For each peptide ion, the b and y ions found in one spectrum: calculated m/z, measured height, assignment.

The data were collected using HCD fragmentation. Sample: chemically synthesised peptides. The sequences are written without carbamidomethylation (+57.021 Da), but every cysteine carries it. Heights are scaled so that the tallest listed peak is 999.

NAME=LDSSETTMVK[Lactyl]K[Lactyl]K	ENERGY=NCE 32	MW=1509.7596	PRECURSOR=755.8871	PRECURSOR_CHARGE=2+
"Mass","height","Annotation"
"147.113","351","y1"
"229.118","999","b2"
"316.150","339","b3"
"347.229","716","y2"
"403.182","95","b4"
"439.754","23","y6^2"
"547.345","949","y3"
"582.776","24","b10^2"
"633.273","31","b6"
"646.413","618","y4"
"699.345","7","y11^2"
"777.454","579","y5"
"865.361","43","b8"
"878.502","732","y6"
"979.549","939","y7"
"1108.592","312","y8"
"1195.624","210","y9"
"1282.656","214","y10"
"1397.683","156","y11"
END

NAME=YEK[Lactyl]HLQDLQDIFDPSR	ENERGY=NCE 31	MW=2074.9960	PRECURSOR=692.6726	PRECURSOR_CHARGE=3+
"Mass","height","Annotation"
"175.119","979","y1"
"180.106","24","y3^2"
"293.113","105","b2"
"315.648","23","b4^2"
"359.204","999","y3"
"372.190","43","b5^2"
"425.209","168","y7^2"
"436.219","149","b6^2"
"474.231","328","y4"
"489.238","66","y8^2"
"493.229","58","b3"
"493.733","367","b7^2"
"550.275","67","b8^2"
"614.304","120","b9^2"
"621.299","513","y5"
"630.288","107","b4"
"671.817","291","b10^2"
"723.865","43","y12^2"
"734.383","117","y6"
"743.372","184","b5"
"801.894","9","b12^2"
"849.410","466","y7"
"859.407","9","b13^2"
"871.431","148","b6"
"977.469","70","y8"
"986.458","312","b7"
"1099.542","188","b8"
"1205.580","24","y10"
"1227.600","20","b9"
"1342.627","118","b10"
"1446.722","8","y12"
END

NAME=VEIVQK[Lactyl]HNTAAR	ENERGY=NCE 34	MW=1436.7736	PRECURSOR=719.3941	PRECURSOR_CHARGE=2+
"Mass","height","Annotation"
"175.119","306","y1"
"229.118","999","b2"
"317.193","104","y3"
"342.202","645","b3"
"418.241","95","y4"
"435.233","83","y7^2"
"441.271","102","b4"
"532.284","310","y5"
"548.797","290","y9^2"
"605.339","200","y10^2"
"669.343","766","y6"
"869.459","658","y7"
"997.517","903","y8"
"1096.586","528","y9"
"1209.670","219","y10"
END

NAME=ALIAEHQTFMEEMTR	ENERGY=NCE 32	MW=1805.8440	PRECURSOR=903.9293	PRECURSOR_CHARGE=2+
"Mass","height","Annotation"
"175.119","999","y1"
"185.128","651","b2"
"276.167","127","y2"
"298.213","446","b3"
"369.250","159","b4"
"407.207","194","y3"
"506.267","105","b9^2"
"536.250","216","y4"
"635.351","193","b6"
"636.308","82","b11^2"
"655.287","305","y10^2"
"665.292","148","y5"
"755.327","324","y12^2"
"763.410","114","b7"
"796.333","229","y6"
"811.869","253","y13^2"
"864.457","85","b8"
"868.411","67","y14^2"
"943.401","231","y7"
"1011.526","30","b9"
"1044.449","465","y8"
"1142.566","9","b10"
"1172.507","423","y9"
"1309.566","292","y10"
"1400.651","85","b12"
"1438.609","283","y11"
"1509.646","104","y12"
"1531.692","37","b13"
END

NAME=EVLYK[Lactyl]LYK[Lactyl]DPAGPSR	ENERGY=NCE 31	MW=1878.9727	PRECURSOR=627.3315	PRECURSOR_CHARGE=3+
"Mass","height","Annotation"
"175.119","281","y1"
"180.106","23","y3^2"
"229.118","519","b2"
"292.661","341","y6^2"
"342.202","265","b3"
"359.204","168","y3"
"416.225","327","y4"
"450.233","87","y8^2"
"487.262","261","y5"
"505.266","99","b4"
"531.764","33","y9^2"
"584.315","999","y6"
"588.306","35","y10^2"
"688.364","51","y11^2"
"699.342","237","y7"
"705.382","64","b5"
"732.885","12","b11^2"
"761.395","33","b12^2"
"769.896","5","y12^2"
"818.466","40","b6"
"899.458","121","y8"
"981.529","81","b7"
"1062.521","42","y9"
"1175.605","31","y10"
"1296.672","4","b9"
END

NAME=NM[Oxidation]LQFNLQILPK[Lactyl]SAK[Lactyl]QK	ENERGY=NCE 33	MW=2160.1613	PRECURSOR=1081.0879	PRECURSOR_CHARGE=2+
"Mass","height","Annotation"
"147.113","52","y1"
"262.086","546","b2"
"375.170","159","b3"
"475.287","131","y3"
"503.228","90","b4"
"546.325","77","y4"
"633.357","233","y5"
"650.297","66","b5"
"877.424","71","b7"
"930.525","999","y7"
"1043.609","370","y8"
"1156.694","102","y9"
"1284.752","124","y10"
"1397.836","76","y11"
"1511.879","73","y12"
END

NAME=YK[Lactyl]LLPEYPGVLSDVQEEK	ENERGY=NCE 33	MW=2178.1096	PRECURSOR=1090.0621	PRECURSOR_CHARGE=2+
"Mass","height","Annotation"
"147.113","26","y1"
"276.155","23","y2"
"364.187","999","b2"
"405.198","16","y3"
"477.271","823","b3"
"533.257","55","y4"
"590.355","47","b4"
"600.809","14","y11^2"
"632.325","116","y5"
"682.341","21","y12^2"
"747.352","62","y6"
"834.384","127","y7"
"947.468","122","y8"
"979.513","21","b7"
"1046.536","26","y9"
"1103.558","33","y10"
"1200.611","496","y11"
"1363.674","153","y12"
"1492.717","30","y13"
"1589.769","527","y14"
"1702.853","54","y15"
"1815.938","20","y16"
END

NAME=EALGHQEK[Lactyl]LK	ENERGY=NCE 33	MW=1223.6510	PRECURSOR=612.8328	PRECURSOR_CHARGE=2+
"Mass","height","Annotation"
"147.113","518","y1"
"201.087","716","b2"
"260.197","249","y2"
"314.171","40","b3"
"427.740","691","y6^2"
"456.251","605","y7^2"
"460.313","223","y3"
"483.238","41","b8^2"
"508.251","112","b5"
"512.793","705","y8^2"
"548.311","330","y9^2"
"589.356","294","y4"
"636.310","101","b6"
"717.414","592","y5"
"854.473","392","y6"
"911.495","999","y7"
"965.469","309","b8"
"1024.579","230","y8"
"1078.553","165","b9"
END

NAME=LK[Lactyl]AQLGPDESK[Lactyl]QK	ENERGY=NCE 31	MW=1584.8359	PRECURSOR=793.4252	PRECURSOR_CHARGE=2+
"Mass","height","Annotation"
"147.113","115","y1"
"275.171","38","y2"
"314.207","784","b2"
"342.208","3","b6^2"
"385.245","476","b3"
"452.225","18","y7^2"
"475.287","90","y3"
"513.303","217","b4"
"537.277","44","y9^2"
"556.285","10","b10^2"
"562.320","155","y4"
"626.387","72","b5"
"683.409","35","b6"
"691.362","144","y5"
"736.883","7","y12^2"
"903.442","304","y7"
"960.463","999","y8"
"1073.547","411","y9"
"1201.606","96","y10"
"1272.643","766","y11"
"1472.759","4","y12"
END

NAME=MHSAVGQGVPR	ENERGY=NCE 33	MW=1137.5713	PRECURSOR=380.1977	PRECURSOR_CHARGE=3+
"Mass","height","Annotation"
"136.589","88","y2^2"
"175.119","549","y1"
"269.107","601","b2"
"272.172","999","y2"
"356.139","324","b3"
"371.240","124","y3"
"427.176","275","b4"
"428.262","910","y4"
"434.211","61","b9^2"
"526.244","193","b5"
"556.320","119","y5"
"583.266","58","b6"
"613.342","109","y6"
"768.346","42","b8"
END